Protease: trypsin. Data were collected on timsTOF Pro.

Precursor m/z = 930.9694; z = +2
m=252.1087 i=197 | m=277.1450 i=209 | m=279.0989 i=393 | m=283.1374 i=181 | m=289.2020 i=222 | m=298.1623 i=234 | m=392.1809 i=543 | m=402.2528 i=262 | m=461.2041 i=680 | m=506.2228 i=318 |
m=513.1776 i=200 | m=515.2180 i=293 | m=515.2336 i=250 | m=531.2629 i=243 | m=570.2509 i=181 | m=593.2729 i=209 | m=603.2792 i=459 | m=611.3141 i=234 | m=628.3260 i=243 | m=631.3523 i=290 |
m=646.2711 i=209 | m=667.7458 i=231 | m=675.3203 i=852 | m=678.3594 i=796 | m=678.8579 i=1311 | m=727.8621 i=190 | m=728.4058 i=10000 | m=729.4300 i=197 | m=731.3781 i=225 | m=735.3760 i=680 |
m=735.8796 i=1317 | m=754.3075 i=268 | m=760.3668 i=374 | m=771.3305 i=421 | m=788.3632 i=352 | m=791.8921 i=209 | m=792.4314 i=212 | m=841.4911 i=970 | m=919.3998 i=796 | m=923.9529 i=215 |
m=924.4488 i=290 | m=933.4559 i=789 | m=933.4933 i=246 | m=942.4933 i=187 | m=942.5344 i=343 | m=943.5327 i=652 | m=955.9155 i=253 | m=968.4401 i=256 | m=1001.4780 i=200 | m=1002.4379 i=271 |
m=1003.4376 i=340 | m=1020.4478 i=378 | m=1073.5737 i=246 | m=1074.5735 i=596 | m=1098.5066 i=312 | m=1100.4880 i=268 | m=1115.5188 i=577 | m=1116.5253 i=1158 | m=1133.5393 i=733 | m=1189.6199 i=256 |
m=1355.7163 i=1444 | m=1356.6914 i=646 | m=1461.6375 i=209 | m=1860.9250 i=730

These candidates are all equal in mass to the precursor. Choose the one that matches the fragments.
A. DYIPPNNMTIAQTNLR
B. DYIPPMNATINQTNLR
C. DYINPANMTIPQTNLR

C

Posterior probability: 99%
What each peak is: [(728.4058, "y6"), (1355.7163, "y12"), (678.8579, "y12++ isotope"), (841.4911, "y7"), (678.3594, "y12++"), (919.3998, "b8"), (1133.5393, "b10"), (1860.9250, "parent"), (735.3760, "y13++"), (1115.5188, "b10-H2O"), (392.1809, "b3"), (603.2792, "b5"), (771.3305, "b7-NH3"), (279.0989, "b2"), (1020.4478, "b9"), (760.3668, "a7"), (788.3632, "b7"), (942.5344, "y8"), (1003.4376, "b9-NH3"), (506.2228, "b4"), (631.3523, "y5"), (1002.4379, "b9-H2O"), (402.2528, "y3"), (1073.5737, "y9")]